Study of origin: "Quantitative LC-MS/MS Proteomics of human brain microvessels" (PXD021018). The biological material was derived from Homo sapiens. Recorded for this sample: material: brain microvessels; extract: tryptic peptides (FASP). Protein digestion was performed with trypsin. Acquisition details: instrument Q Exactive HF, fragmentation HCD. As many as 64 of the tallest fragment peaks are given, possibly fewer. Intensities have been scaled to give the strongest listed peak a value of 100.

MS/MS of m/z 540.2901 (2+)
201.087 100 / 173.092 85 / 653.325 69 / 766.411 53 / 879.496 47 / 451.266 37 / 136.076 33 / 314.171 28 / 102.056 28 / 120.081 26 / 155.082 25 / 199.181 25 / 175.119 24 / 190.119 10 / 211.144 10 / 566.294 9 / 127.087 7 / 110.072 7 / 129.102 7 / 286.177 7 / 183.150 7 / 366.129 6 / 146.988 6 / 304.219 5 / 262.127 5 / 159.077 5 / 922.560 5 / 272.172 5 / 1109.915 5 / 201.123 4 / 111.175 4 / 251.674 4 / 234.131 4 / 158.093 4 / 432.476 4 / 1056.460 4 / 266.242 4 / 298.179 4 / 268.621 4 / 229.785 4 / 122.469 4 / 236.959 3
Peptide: AELLSDYIR (very strong, 99%)
Explained intensity: 72%; Bond coverage: 6 of 8; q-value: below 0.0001; From protein: Sorting nexin-1 (SNX1, Q13596); Neutral mass: 1078.566 Da
Peak assignments:
201.087 100 <b(2)> / 173.092 85 <a(2)> / 653.325 69 <y(5)> / 766.411 53 <y(6)> / 879.496 47 <y(7)> / 451.266 37 <y(3)> / 136.076 33 <imm. Y> / 314.171 28 <b(3)> / 102.056 28 <imm. E> / 120.081 26 <none> / 155.082 25 <none> / 199.181 25 <none> / 175.119 24 <y(1)> / 190.119 10 <none> / 211.144 10 <none> / 566.294 9 <y(4)> / 127.087 7 <none> / 110.072 7 <none> / 129.102 7 <none> / 286.177 7 <a(3)> / 183.150 7 <none> / 366.129 6 <internal SDY> / 146.988 6 <none> / 304.219 5 <none> / 262.127 5 <none> / 159.077 5 <none> / 922.560 5 <none> / 272.172 5 <none> / 1109.915 5 <none> / 201.123 4 <internal LS> / 111.175 4 <none> / 251.674 4 <none> / 234.131 4 <none> / 158.093 4 <y(1)-NH3> / 432.476 4 <none> / 1056.460 4 <none> / 266.242 4 <none> / 298.179 4 <none> / 268.621 4 <none> / 229.785 4 <none> / 122.469 4 <none> / 236.959 3 <none>